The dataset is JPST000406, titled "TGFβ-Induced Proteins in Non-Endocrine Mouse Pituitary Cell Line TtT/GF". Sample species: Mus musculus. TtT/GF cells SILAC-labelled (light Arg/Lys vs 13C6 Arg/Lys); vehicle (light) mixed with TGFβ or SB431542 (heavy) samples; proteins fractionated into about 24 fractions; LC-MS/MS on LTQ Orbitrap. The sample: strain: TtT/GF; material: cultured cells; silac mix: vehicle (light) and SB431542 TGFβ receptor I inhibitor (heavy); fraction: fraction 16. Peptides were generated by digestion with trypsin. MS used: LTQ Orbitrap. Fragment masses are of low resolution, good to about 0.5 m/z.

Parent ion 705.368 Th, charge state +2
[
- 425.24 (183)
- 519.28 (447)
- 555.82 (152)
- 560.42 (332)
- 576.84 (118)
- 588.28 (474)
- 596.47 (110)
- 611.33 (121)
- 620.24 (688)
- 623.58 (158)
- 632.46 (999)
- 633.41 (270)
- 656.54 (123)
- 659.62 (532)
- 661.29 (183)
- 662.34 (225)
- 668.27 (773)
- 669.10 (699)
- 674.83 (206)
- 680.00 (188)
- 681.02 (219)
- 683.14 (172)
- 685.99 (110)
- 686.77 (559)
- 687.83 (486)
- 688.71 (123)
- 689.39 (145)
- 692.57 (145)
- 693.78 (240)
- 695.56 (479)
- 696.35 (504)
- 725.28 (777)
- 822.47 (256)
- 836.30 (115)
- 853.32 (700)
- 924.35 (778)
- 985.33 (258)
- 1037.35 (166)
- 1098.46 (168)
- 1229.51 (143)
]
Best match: GISDLAQHYLMR[Label:13C(6)], firm
Mods: a heavy SILAC label on R12 | Bond coverage: 10 of 11 | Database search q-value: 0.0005 | Measured neutral mass: 1408.721 Da
Fragment matches: y3 425.24, y4 588.28, y5 725.28, y6 853.32, y7 924.35, y8 1037.35, y8 2+ 519.28, y9 2+ 576.84, y10 2+ 620.24, b8 822.47, b9 985.33, b10 1098.46, b11 1229.51, y6-NH3 836.30, y10-H2O 2+ 611.33, precursor-H2O 2+ 696.35